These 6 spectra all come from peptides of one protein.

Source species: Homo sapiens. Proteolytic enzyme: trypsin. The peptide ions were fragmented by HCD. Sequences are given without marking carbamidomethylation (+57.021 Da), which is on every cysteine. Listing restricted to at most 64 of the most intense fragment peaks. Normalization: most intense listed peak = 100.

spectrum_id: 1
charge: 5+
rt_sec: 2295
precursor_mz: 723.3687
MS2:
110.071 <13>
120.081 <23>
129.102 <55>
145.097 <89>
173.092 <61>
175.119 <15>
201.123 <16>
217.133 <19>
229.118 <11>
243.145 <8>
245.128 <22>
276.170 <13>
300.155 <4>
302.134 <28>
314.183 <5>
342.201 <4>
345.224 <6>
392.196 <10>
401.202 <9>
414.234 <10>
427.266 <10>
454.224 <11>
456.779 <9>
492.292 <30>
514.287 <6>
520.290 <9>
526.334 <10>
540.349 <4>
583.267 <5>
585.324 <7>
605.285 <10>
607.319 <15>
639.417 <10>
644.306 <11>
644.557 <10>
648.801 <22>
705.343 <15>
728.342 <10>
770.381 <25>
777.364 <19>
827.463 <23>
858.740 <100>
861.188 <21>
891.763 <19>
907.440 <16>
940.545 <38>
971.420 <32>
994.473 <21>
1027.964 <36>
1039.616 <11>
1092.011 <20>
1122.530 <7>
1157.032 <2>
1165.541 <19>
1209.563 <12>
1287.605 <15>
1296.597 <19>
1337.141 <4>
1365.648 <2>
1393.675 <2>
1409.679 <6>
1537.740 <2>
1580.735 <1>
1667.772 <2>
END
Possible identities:
1. TAEVLANKIVPFFKLCDEQLSSQSHYDFGLR, firm, 99%
Fragment annotation: 110.071 imm(H); 120.081 imm(F); 145.097 a2; 173.092 b2; 175.119 y1; 201.123 internal LS; 217.133 internal PF-CO; 229.118 internal EV; 243.145 internal NK; 245.128 internal PF; 276.170 internal FK; 300.155 internal AEV; 302.134 b3; 314.183 internal ANK; 342.201 internal EVL; 345.224 y3; 392.196 internal PFF; 401.202 b4; 414.234 b8^2; 427.266 internal LANK; 454.224 y7^2; 492.292 y4; 514.287 b5; 520.290 internal PFFK; 585.324 b6; 605.285 y10^2; 607.319 y5; 648.801 y11^2; 705.343 y12^2; 728.342 y18^3; 770.381 y6; 777.364 y19^3; 827.463 b8; 858.740 y21^3; 891.763 y22^3; 907.440 y7; 940.545 b9; 971.420 y16^2; 994.473 y8; 1027.964 y17^2; 1039.616 b10; 1092.011 y18^2; 1122.530 y9; 1157.032 y19-NH3^2; 1165.541 y19^2; 1209.563 y10; 1287.605 y21^2; 1296.597 y11; 1337.141 y22^2; 1393.675 y23^2; 1409.679 y12; 1537.740 y13

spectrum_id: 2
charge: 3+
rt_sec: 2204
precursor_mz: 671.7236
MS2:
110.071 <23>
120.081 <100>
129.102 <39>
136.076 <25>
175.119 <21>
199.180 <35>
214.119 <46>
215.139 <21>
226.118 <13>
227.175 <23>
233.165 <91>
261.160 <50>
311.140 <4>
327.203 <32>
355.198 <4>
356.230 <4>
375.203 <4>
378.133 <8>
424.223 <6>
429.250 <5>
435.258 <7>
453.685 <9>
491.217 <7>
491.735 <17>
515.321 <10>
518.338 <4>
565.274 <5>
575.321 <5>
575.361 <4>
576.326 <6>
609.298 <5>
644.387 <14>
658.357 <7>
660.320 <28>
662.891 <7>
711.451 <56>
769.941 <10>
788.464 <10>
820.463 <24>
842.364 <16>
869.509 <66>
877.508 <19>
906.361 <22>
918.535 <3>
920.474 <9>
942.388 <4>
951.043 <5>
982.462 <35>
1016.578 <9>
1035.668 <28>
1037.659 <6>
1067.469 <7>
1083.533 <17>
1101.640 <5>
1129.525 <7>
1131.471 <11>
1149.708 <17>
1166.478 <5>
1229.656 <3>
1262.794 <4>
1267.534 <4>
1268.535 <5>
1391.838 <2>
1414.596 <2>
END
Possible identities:
1. LFLTM[+15.9949]EINPKVPVNLLR, firm, 99%
Fragment annotation: 120.081 imm(F); 175.119 y1; 233.165 a2; 261.160 b2; 327.203 internal VNL; 356.230 y6^2; 378.133 internal TM[+15.9949]E; 491.217 internal LTM[+15.9949]E; 518.338 y9^2; 575.361 y10^2; 711.451 y6; 769.941 y13^2; 788.464 y14-CH4SO^2; 820.463 y14^2; 1035.668 y9; 1149.708 y10; 1262.794 y11; 1391.838 y12

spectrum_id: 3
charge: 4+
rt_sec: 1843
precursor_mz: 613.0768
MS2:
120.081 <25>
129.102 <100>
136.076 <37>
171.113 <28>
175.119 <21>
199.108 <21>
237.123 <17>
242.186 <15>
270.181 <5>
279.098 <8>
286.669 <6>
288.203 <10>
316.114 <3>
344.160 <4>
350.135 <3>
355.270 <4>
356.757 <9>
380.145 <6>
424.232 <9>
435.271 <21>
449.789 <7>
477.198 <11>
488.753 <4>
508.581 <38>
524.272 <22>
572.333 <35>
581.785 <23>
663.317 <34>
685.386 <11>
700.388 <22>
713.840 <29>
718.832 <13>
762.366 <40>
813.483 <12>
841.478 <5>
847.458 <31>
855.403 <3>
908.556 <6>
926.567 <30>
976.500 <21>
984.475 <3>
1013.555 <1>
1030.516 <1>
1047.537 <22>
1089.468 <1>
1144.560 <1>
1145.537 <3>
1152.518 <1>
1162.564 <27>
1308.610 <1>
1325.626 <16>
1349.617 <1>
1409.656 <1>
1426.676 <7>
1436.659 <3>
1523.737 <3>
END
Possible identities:
1. IKLKGTVGEPTYDAEFQHFLR, firm, 98%
Fragment annotation: 120.081 imm(F); 136.076 imm(Y); 171.113 internal PT-CO; 175.119 y1; 199.108 internal PT; 242.186 b2; 279.098 internal YD; 286.669 y4^2; 288.203 y2; 316.114 internal DAE; 350.135 internal YDA; 355.270 b3; 380.145 internal TYD; 424.232 y6^2; 435.271 y3; 477.198 internal PTYD; 488.753 y7^2; 508.581 y12^3; 524.272 y8^2; 572.333 y4; 581.785 y9^2; 663.317 y10^2; 700.388 y5; 713.840 y11^2; 762.366 y12^2; 847.458 y6; 855.403 y14^2; 908.556 b9-H2O; 926.567 b9; 976.500 y7; 1030.516 y8-NH3; 1047.537 y8; 1144.560 y9-H2O; 1145.537 y9-NH3; 1162.564 y9; 1308.610 y10-NH3; 1325.626 y10; 1409.656 y11-NH3; 1426.676 y11; 1523.737 y12

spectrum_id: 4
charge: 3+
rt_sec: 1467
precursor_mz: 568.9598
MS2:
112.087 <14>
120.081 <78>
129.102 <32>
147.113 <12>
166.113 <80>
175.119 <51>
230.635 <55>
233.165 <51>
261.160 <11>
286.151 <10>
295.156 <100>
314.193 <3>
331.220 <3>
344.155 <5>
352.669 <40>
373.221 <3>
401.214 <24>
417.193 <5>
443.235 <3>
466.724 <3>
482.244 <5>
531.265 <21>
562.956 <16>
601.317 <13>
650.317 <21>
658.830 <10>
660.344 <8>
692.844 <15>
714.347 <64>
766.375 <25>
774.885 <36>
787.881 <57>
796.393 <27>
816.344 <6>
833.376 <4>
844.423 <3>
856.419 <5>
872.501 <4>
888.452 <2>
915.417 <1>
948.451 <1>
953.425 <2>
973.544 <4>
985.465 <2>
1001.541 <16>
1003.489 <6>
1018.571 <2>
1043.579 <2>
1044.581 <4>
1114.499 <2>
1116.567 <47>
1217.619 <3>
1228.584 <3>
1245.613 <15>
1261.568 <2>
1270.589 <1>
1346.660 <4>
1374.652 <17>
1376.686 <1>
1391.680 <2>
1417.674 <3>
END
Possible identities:
1. LFQDRLVEDEERR, firm, 99%
Fragment annotation: 112.087 imm(R-NH3); 120.081 imm(F); 166.113 y2^2; 175.119 y1; 230.635 y3^2; 233.165 a2; 261.160 b2; 286.151 y4-H2O^2; 295.156 y4^2; 314.193 y2-NH3; 331.220 y2; 344.155 y5-NH3^2; 352.669 y5^2; 417.193 y6^2; 443.235 y3-NH3; 466.724 y7^2; 482.244 y11^3; 531.265 y12^3; 562.956 precursor-H2O^3; 601.317 y9^2; 650.317 y10-NH3^2; 658.830 y10^2; 660.344 b5; 714.347 y11-NH3^2; 787.881 y12-NH3^2; 796.393 y12^2; 816.344 y6-NH3; 833.376 y6; 872.501 b7; 915.417 y7-NH3; 973.544 a8; 1001.541 b8; 1116.567 b9; 1217.619 a10; 1228.584 b10-NH3; 1245.613 b10; 1346.660 a11; 1374.652 b11

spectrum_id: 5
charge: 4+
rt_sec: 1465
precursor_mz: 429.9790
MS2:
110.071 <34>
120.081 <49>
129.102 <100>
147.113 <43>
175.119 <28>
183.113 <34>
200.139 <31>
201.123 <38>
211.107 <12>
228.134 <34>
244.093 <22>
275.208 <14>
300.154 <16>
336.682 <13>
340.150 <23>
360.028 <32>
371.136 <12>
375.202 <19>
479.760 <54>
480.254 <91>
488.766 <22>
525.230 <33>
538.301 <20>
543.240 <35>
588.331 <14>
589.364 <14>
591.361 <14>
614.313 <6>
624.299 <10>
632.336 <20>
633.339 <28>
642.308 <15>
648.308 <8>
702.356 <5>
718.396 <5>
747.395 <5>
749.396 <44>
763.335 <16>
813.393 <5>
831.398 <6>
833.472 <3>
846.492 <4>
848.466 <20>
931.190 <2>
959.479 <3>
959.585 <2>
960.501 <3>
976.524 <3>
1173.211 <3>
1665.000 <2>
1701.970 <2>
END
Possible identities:
1. QDLADVVQVCEGKKK, firm, 99%
Fragment annotation: 129.102 y1-H2O; 147.113 y1; 200.139 internal VQ-CO; 228.134 internal VQ; 244.093 b2; 275.208 y2; 300.154 internal DLA; 340.150 b3-NH3; 375.202 y6^2; 479.760 y8-H2O^2; 480.254 y8-NH3^2; 488.766 y8^2; 525.230 b5-H2O; 538.301 y9^2; 543.240 b5; 589.364 y5; 614.313 a6; 624.299 b6-H2O; 642.308 b6; 749.396 y6; 848.466 y7; 976.524 y8

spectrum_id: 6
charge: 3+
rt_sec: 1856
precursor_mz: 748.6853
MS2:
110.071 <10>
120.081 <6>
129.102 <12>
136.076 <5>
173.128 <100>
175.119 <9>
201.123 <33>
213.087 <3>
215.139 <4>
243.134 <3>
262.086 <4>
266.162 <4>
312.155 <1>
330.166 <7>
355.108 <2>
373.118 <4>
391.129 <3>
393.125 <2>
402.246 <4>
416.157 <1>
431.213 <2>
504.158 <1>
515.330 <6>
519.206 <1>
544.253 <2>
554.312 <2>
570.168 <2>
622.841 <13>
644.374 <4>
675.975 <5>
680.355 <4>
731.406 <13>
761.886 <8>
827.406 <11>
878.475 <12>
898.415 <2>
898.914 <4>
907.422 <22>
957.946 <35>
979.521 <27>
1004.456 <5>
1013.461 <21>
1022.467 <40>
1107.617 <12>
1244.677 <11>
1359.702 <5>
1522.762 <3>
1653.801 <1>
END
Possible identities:
1. SLETCMYDHKTFSEILNR, firm, 99%
Fragment annotation: 110.071 imm(H); 120.081 imm(F); 136.076 imm(Y); 173.128 a2; 175.119 y1; 201.123 b2; 215.139 internal LE-CO; 243.134 internal LE; 262.086 internal TC; 266.162 internal HK; 312.155 b3-H2O; 330.166 b3; 373.118 internal ETC-H2O; 391.129 internal ETC; 393.125 internal TCM; 402.246 y3; 416.157 internal YDH; 431.213 b4; 515.330 y4; 544.253 internal YDHK; 554.312 y9^2; 570.168 internal CMYD; 622.841 y10^2; 644.374 y5; 680.355 y11^2; 731.406 y6; 761.886 y12^2; 827.406 y13^2; 878.475 y7; 898.415 y14-H2O^2; 898.914 y14-NH3^2; 907.422 y14^2; 957.946 y15^2; 979.521 y8; 1013.461 y16-H2O^2; 1022.467 y16^2; 1107.617 y9; 1244.677 y10; 1359.702 y11; 1522.762 y12; 1653.801 y13

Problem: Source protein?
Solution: Cytoplasmic dynein 1 heavy chain 1 (DYNC1H1, Q14204).